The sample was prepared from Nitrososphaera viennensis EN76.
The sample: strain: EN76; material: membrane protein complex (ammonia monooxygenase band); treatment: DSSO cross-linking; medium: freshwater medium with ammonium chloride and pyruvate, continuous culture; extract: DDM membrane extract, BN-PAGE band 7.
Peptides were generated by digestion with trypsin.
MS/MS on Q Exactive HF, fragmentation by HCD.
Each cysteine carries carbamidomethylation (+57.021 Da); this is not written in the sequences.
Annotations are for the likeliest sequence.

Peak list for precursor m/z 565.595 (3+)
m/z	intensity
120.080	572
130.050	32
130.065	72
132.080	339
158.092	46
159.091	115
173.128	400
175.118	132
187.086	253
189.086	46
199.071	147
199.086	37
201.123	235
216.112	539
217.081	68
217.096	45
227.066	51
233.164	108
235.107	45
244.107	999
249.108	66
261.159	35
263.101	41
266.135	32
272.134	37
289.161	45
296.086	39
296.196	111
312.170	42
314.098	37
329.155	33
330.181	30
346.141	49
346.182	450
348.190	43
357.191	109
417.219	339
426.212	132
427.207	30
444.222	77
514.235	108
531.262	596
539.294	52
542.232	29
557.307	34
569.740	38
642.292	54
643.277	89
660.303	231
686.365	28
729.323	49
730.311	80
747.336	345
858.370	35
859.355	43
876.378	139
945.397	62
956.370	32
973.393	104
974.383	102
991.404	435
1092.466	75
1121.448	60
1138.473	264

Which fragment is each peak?
b2 244.11
y5 531.26
immonium F 120.08
a2 216.11
y3 346.18
y9 991.40
int. LS-CO 173.13
y7 747.34
y4 417.22
y10 1138.47
int. LS 201.12
y6 660.30
int. ES-H2O 199.07
y8 876.38
b4-H2O 426.21
y1 175.12
immonium W 159.09
b3 357.19
int. LF-CO 233.16
y5-NH3 514.24
y9-H2O 973.39
y9-NH3 974.38
y6-NH3 643.28
y7-NH3 730.31
b4 444.22
int. ES 217.08
y10-NH3 1121.45
y6-H2O 642.29
b5-H2O 539.29
y7-H2O 729.32
y1-NH3 158.09
int. ES-CO 189.09
y2 289.16
int. FS(fo)-CO 235.11
int. SLF 348.19
y8-NH3 859.36
int. FS(fo) 263.10
y10++ 569.74
y2-NH3 272.13
int. LF 261.16
y8-H2O 858.37
b5 557.31
y3-NH3 329.16
y5++ 266.14
int. SLF-H2O 330.18
b6-H2O 686.37

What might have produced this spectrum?
GWLSLFS(fo)ESENAGNR, 90%

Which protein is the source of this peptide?
Ammonia monooxygenase subunit B (amoB, A0A060HVN7), residues 76 to 90.

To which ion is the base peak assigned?
At m/z 244.107 the ion is b2, which denotes the first 2 residues (GW), charge 1+.